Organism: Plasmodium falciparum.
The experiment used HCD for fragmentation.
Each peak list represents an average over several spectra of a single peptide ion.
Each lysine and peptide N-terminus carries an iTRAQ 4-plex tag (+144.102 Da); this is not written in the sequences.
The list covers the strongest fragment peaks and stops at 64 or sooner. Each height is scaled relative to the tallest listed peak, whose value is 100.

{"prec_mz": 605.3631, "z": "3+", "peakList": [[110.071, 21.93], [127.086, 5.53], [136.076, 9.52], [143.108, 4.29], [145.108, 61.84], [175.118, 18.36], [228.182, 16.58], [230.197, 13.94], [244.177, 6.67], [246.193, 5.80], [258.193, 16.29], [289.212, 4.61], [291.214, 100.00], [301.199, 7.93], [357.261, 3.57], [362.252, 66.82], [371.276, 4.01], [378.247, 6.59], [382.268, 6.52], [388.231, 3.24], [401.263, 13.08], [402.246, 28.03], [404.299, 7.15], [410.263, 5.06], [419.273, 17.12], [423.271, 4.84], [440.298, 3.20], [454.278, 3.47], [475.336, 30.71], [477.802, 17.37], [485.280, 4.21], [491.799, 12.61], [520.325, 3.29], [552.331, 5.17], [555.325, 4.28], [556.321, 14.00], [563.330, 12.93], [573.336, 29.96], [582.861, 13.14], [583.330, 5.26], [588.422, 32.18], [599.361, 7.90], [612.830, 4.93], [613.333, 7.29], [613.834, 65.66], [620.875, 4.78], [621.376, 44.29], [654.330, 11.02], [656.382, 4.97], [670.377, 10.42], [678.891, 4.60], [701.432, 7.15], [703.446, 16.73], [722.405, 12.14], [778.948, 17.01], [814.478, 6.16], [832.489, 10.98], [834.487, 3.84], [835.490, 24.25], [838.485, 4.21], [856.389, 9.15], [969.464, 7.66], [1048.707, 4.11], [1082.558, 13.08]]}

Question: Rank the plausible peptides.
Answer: ILSDKHEDIIAK
ID confidence: 99%

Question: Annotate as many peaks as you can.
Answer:
mz,ion
291.214,y1
362.252,y2
613.834,b8^2
145.108,whole tag
621.376,y8^2
588.422,y4
475.336,y3
573.336,b4
110.071,H immonium
778.948,y11^2
703.446,y5
258.193,b1
556.321,b7^2
230.197,a1
491.799,b6^2
722.405,y10^2
654.330,int(DKHE)
832.489,y6
670.377,b9^2
599.361,precursor-H2O^3
382.268,int(KH-CO)
814.478,y6-H2O
410.263,int(KH)
423.271,b5^2
678.891,y9^2
555.325,b4-H2O
485.280,y7^2
371.276,b2
388.231,int(DK)
440.298,b3-H2O

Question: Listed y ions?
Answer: y1, y2, y3, y4, y5, y6, y7, y8, y9, y10 and y11.

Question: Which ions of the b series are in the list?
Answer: b1, b2, b4, b5, b6, b7, b8 and b9.

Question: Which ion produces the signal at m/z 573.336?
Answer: m/z 573.336 is due to b4, that is, the first 4 residues (ILSD), charge 1+.